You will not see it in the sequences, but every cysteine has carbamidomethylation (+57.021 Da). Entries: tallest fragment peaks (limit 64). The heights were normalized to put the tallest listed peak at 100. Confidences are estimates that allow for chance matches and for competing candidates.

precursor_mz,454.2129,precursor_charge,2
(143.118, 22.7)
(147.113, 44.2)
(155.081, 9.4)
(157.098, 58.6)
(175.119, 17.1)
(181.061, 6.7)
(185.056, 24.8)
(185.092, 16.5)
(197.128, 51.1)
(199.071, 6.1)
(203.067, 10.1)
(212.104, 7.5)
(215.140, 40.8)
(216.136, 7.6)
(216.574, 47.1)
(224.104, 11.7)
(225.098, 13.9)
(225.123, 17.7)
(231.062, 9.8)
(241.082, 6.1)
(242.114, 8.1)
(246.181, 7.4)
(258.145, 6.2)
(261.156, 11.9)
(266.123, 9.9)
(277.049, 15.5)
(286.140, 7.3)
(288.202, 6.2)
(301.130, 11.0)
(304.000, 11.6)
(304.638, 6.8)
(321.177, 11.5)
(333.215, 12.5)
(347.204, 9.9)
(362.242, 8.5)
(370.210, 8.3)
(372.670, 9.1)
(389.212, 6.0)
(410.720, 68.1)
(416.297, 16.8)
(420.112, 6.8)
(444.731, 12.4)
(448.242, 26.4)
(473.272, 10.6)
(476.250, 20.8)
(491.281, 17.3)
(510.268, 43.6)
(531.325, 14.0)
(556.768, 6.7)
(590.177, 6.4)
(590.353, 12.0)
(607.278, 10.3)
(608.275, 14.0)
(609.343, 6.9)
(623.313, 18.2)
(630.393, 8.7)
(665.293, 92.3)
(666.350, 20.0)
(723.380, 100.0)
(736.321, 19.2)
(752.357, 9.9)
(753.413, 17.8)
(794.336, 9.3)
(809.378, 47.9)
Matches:
1. ELGCDSVK - 0.99
Mods: only the fixed ones | Calculated mass: 906.4117 Da | Explained intensity: 21% | Cleavages seen: 6 of 7 | Source protein: protein-ribulosamine 3-kinase (FN3KRP, Q0P592)
Annotated peaks: y1 at 147.113, a2 at 215.140, b2-H2O at 225.123, y2 at 246.181, y5 2+ at 304.638, y3 at 333.215, y4 at 448.242, y5 at 608.275, y6 at 665.293
Probably co-isolated: VGEFSGANK, 2+, precursor 454.73. Ions: b2 at 157.098, y2 at 261.156, b3 at 286.140, y4 at 389.212, y5 at 476.250, y6 at 623.313, y7 at 752.357, y8 at 809.378

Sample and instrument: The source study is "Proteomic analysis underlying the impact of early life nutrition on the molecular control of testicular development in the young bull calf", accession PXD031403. The sample was obtained from Bos taurus. The peptides result from digestion with trypsin. The spectra come from Q Exactive, and fragmentation was by HCD.